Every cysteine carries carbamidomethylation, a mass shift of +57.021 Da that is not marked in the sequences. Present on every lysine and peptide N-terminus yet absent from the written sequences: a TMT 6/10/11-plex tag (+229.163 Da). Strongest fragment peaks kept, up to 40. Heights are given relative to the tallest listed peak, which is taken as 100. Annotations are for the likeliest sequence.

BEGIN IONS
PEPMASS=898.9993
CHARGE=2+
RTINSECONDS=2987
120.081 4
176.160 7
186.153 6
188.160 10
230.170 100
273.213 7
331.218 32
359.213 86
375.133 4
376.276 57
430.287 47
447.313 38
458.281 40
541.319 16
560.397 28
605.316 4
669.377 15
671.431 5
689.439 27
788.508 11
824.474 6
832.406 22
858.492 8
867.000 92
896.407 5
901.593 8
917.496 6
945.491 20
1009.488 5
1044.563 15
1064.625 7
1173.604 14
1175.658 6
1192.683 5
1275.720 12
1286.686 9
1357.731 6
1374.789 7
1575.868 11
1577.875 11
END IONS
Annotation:
376.276: y1
447.313: y2
560.397: y3
689.439: y4
788.508: y5
901.593: y6
1064.625: y7
1192.683: y8
359.213: b1
458.281: b2
605.316: b3
896.407: b5
1009.488: b6
671.431: y4-H2O
1175.658: y8-NH3
1275.720: y9-CH4SO
1374.789: y10-CH4SO
541.319: b3-CH4SO
669.377: b4-CH4SO
832.406: b5-CH4SO
945.491: b6-CH4SO
1044.563: b7-CH4SO
1173.604: b8-CH4SO
1286.686: b9-CH4SO
1357.731: b10-CH4SO
331.218: a1
430.287: a2
867.000: precursor-CH4SO++
230.170: intact tag
Peptide call: EVM(ox)QM(diox)LVELAK (very likely)
Modifications: oxidation on M3 and dioxidation on M5; Calculated mass: 1795.9829 Da; Precursor mass error: +0.6 ppm; Explained intensity: 90%; Cleavages seen: 10 of 10; Observed mass: 1795.984 Da; Stretches of unproven order: none

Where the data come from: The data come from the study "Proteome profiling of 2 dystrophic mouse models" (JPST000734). Organism: Mus musculus. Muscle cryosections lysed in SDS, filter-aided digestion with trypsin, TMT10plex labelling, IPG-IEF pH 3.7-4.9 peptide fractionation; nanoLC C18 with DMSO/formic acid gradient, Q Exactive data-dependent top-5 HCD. The peptides result from digestion with trypsin. Recorded with HCD fragmentation (instrument: Q Exactive).